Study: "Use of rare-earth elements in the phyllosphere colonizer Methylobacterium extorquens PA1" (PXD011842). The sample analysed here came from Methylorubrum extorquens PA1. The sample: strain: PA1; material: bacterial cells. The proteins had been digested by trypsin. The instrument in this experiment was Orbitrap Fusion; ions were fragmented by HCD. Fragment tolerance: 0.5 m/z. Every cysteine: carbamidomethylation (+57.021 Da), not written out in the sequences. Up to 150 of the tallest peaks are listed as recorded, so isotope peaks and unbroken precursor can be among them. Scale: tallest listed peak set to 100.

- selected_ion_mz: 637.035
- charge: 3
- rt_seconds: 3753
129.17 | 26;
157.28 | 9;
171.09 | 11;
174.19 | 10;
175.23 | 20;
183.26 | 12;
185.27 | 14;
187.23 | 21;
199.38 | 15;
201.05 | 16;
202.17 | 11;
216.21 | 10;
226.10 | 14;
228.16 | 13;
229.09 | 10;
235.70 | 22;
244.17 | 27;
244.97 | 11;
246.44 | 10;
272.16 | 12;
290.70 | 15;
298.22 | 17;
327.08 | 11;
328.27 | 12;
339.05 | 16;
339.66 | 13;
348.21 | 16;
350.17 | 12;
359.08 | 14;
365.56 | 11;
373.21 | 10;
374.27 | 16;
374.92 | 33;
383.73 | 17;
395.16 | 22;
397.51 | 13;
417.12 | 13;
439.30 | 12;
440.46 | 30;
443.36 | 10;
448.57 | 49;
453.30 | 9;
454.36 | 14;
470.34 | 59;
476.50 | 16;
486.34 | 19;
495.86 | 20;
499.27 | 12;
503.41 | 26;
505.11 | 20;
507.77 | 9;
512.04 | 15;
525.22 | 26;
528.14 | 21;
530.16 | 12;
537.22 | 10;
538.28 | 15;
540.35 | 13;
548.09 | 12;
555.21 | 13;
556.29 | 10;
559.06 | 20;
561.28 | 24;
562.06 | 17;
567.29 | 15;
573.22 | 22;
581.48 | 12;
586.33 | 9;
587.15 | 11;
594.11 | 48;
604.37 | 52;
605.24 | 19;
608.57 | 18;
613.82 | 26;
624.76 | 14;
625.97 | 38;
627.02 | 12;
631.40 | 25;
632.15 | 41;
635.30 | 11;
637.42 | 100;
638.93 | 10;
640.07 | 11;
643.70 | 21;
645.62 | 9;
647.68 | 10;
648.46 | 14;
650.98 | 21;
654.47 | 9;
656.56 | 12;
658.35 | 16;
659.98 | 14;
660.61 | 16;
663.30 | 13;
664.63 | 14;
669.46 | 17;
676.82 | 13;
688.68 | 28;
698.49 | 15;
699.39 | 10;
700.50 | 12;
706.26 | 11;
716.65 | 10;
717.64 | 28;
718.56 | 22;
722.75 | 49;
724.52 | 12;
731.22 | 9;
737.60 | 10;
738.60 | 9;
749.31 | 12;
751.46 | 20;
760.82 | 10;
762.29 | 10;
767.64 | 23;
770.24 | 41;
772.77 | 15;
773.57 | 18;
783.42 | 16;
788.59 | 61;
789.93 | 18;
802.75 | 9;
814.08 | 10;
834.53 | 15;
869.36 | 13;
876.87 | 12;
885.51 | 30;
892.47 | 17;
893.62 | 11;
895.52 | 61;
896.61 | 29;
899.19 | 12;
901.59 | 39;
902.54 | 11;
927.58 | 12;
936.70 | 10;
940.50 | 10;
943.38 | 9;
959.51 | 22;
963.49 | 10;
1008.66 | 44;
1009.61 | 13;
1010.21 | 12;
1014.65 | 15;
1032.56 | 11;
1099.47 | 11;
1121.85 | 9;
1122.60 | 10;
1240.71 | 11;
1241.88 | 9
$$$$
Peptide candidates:
  RGLAPLSAELIALDDARK (99%)
Modifications: none | Theoretical neutral mass: 1908.0793 Da | Bonds covered: 5 of 17 | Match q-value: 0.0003 | Taxon: Methylorubrum extorquens
Fragment ions:
  129.17 a1 or y1-H2O
  374.27 y3
  448.57 b9^2
  505.11 b10^2
  507.77 y9^2
  561.28 b11^2
  586.33 y5-H2O
  604.37 y5
  605.24 y5 iso1
  631.40 p-H2O^3
  788.59 y7
  895.52 b9
  896.61 b9 iso1
  901.59 y8
  902.54 y8 iso1
  1008.66 b10
  1009.61 b10 iso1
  1014.65 y9